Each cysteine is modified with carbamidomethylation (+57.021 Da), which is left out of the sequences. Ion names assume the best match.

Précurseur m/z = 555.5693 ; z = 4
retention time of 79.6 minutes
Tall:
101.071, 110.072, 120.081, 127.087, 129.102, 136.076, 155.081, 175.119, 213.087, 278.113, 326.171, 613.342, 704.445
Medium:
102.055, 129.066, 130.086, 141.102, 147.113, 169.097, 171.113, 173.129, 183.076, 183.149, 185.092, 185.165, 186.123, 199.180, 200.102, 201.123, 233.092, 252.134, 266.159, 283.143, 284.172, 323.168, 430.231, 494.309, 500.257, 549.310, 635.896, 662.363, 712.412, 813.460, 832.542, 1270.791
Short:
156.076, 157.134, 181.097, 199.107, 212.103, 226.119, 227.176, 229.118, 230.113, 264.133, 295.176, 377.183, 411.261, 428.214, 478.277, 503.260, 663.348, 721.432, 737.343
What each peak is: 147.113 (y1+) | 284.172 (y2+) | 494.309 (y4+) | 704.445 (y6+) | 832.542 (y7+) | 1270.791 (y11+) | 635.896 (y11++) | 155.081 (b2+) | 252.134 (b3+) | 323.168 (b4+) | 129.102 (y1-H2O+) | 130.086 (y1-NH3+) | 266.159 (y2-H2O+) | 503.260 (b6-H2O+) | 127.087 (a2+) | 295.176 (a4+) | 326.171 (internal PDL) | 428.214 (internal PTTQ) | 101.071 (imm(Q)) | 110.072 (imm(H))
Possible sequences:
1. GPPAPTTQAQPDLIKPLPLHK, fairly confident, 90%
Chemical formula: C102H167N27O28; Calculated monoisotopic mass: 2218.2474 Da; Explained intensity: 44%; Taxon: Homo sapiens; Order not fixed by the main ion series: G1-P2, P5-Q10, P11-I14, P16-L17, P18-L19

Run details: Source organism: Homo sapiens. Sample details: material: peripheral blood mononuclear cells; treatment: inflammatory stimulation; extract: nuclear proteins; method: Q Exactive LC-MS/MS. Cleavage enzyme: trypsin. Fragmentation method: HCD.